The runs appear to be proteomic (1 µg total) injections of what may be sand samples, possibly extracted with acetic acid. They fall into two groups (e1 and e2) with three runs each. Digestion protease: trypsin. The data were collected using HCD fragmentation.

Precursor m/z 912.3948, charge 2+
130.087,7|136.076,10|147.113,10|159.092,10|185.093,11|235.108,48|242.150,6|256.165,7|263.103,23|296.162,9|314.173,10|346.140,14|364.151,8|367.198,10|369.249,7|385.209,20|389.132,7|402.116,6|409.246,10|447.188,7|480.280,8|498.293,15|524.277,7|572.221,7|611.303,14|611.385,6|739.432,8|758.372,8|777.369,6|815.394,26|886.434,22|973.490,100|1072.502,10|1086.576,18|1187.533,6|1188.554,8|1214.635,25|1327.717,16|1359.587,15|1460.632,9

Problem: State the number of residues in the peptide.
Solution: The peptide is 16 residues long.

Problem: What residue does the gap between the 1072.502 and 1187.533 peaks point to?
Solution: Subtraction gives 115.031, which matches the residue mass of aspartate (D) (115.027).

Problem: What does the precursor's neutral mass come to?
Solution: 1822.775 Da, where the mass equals 2 times (m/z − 1.00728).

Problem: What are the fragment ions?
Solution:
| m/z | ion |
|---|---|
| 147.113 | y1 +K |
| 409.246 | y3 +YV |
| 524.277 | y4 +D |
| 611.303 | y5 +S |
| 758.372 | y6 +F |
| 815.394 | y7 +G |
| 886.434 | y8 +A |
| 1072.502 | y9 +W |
| 1187.533 | y10 +D |
| 1359.587 | y12 +GD |
| 1460.632 | y13 +T |
| 263.103 | b2 +DF |
| 364.151 | b3 +T |
| 130.087 | y1-NH3 |
| 346.140 | b3-H2O |
| 447.188 | b4-H2O |
| 235.108 | a2 |
| 389.132 | int. TGDD |
| 136.076 | imm Y |
| 159.092 | imm W |

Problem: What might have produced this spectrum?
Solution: DFTTGDDWAGFSDYVK
Assignment confidence: near certain
Further peaks fit a co-eluting peptide: EIAALLQIPVVAGTC(+57.02)NR [z=2] - b3 314.173, b4 385.209, b5 498.293, b7 739.432, y7 777.369, y9 973.490, y10 1086.576, y11 1214.635, y12 1327.717